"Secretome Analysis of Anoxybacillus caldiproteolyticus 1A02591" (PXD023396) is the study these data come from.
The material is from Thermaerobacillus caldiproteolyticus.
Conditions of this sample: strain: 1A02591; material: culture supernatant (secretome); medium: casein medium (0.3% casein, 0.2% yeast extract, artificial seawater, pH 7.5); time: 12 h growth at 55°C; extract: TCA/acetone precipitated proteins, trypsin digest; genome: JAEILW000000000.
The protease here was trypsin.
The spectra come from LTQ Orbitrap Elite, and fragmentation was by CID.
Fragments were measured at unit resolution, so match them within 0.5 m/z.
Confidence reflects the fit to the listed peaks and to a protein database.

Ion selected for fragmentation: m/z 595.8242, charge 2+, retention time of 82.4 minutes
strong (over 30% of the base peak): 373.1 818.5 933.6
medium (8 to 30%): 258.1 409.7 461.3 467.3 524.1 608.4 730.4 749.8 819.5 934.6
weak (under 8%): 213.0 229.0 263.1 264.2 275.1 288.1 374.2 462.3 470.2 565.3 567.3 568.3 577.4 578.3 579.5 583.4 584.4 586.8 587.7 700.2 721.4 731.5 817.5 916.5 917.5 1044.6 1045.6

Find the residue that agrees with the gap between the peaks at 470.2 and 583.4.
Taking the difference yields 113.2, in agreement with leucine or isoleucine (L/I), residue mass 113.1.

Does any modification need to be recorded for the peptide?
No modification to report.

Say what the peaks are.
258.1 = b3, 275.1 = y2, 373.1 = b4, 409.7 = y7++, 461.3 = y4, 462.3 = y4 M+1, 467.3 = y8++, 470.2 = b5, 524.1 = y9++, 565.3 = b6-H2O, 583.4 = b6, 584.4 = b6 M+1, 608.4 = y5, 721.4 = y6, 730.4 = b7, 731.5 = b7 M+1, 817.5 = b8, 818.5 = y7, 819.5 = y7 M+1, 933.6 = y8, 934.6 = y8 M+1, 1044.6 = b10, 1045.6 = b10 M+1

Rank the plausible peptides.
SGIDPLFSVQK (99%)

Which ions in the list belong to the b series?
b3, b4, b5, b6, b7, b8 and b10.

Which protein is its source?
Pullulanase (HNR31_000609, A0A7V9Z4E6), residues 692 to 702.